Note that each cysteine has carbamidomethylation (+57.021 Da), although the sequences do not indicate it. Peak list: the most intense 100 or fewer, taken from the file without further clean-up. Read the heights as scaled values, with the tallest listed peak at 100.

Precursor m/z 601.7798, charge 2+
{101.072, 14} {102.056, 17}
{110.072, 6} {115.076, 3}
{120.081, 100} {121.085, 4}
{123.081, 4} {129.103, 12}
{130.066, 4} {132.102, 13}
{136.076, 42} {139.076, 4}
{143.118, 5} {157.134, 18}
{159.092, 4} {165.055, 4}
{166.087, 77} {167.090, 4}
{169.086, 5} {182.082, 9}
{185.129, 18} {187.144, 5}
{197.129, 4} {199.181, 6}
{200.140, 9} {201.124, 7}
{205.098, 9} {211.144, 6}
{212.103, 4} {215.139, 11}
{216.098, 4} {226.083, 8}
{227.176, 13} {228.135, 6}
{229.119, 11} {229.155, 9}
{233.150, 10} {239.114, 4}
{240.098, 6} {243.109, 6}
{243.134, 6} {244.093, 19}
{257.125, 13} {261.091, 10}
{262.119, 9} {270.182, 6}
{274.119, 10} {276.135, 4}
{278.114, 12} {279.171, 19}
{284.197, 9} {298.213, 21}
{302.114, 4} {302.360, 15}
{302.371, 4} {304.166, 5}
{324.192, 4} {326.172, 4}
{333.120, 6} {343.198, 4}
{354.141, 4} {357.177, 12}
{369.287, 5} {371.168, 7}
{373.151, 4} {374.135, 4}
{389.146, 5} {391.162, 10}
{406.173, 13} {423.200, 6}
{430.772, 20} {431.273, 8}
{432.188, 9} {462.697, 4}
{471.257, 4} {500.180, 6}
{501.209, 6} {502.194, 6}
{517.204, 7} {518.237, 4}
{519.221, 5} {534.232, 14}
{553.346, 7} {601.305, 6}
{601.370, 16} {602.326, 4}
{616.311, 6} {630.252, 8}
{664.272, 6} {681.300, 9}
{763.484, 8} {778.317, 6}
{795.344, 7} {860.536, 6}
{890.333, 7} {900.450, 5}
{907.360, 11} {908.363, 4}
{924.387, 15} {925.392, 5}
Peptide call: YNQQFNELF
How sure: 99%
Modified residues: none
Precursor mass error: +3.9 ppm
Bond coverage: 7 of 8
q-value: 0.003
Observed mass: 1201.545 Da
Termini: one end was not made by the enzyme
Peak labels:
- 101.072: immonium Q
- 102.056: immonium E
- 120.081: immonium F
- 121.085: immonium F isotope
- 136.076: immonium Y
- 166.087: y1
- 167.090: y1 isotope
- 278.114: b2
- 279.171: y2
- 357.177: int(NEL)
- 371.168: int(NQQ)
- 373.151: int(FNE-H2O)
- 389.146: b3-NH3
- 391.162: int(FNE)
- 406.173: b3
- 517.204: b4-NH3
- 518.237: int(NQQF)
- 519.221: int(QFNE)
- 534.232: b4
- 664.272: b5-NH3
- 681.300: b5
- 778.317: b6-NH3
- 795.344: b6
- 907.360: b7-NH3
- 908.363: b7-NH3 isotope
- 924.387: b7
- 925.392: b7 isotope

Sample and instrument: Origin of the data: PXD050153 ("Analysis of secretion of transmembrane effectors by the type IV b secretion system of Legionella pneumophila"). The sample comes from Legionella pneumophila. The proteins had been digested by trypsin. Measured on Q Exactive (HCD).